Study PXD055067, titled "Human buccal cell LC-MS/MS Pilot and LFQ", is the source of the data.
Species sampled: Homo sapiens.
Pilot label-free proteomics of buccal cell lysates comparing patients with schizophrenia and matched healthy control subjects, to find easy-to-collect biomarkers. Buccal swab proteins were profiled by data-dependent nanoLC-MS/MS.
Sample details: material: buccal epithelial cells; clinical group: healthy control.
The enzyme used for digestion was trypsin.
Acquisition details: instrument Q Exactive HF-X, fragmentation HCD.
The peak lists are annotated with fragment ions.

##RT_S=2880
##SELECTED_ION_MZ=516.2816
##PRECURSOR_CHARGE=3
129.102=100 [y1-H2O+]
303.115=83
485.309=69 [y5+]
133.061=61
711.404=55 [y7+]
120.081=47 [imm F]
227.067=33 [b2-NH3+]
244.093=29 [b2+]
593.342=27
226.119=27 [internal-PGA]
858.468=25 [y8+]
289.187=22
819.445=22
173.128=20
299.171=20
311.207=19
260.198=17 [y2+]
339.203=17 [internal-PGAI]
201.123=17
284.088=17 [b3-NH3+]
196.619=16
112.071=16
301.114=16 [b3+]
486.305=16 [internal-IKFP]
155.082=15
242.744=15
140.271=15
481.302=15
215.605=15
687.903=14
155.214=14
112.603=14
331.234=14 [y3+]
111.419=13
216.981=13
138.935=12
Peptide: DQGFIKFPEPGAIK, confident, 99%
PTMs: none
Explained intensity: 50%
Observed mass: 1545.823 Da
Peptide ends: one end was not made by the enzyme